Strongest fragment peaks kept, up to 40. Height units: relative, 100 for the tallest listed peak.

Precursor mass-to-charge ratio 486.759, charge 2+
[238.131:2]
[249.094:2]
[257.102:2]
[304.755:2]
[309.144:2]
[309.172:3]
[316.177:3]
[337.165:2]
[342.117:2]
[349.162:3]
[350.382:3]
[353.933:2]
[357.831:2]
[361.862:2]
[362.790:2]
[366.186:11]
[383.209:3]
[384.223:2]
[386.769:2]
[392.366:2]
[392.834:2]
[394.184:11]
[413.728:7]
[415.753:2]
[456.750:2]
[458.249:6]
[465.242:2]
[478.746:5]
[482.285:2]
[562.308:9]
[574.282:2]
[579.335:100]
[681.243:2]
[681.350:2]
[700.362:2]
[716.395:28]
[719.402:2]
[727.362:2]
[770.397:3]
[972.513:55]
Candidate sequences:
* GAQHPVHAR (99%)
PTMs: none
Calculated mass: 971.5049 Da
Matched intensity: 76%
Backbone bonds with an ion: 5 of 8
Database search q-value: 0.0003
Source protein: Protease II PtrB (ptrB, A0A0H3C724)
Protein's organism: Caulobacter vibrioides
Order taken from the database: A2-Q3, V6-H7, A8-R9
Matched peaks:
m/z 337.165: int(AQH)
m/z 366.186: y(3)-NH3
m/z 394.184: b(4)
m/z 458.249: y(8)++
m/z 482.285: y(4)
m/z 562.308: y(5)-NH3
m/z 579.335: y(5)
m/z 716.395: y(6)
m/z 727.362: b(7)
m/z 972.513: precursor

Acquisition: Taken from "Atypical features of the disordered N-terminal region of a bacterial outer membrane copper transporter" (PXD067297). Sample from Caulobacter vibrioides NA1000. Digestion of the proteins employed trypsin. Instrument of acquisition: timsTOF Pro.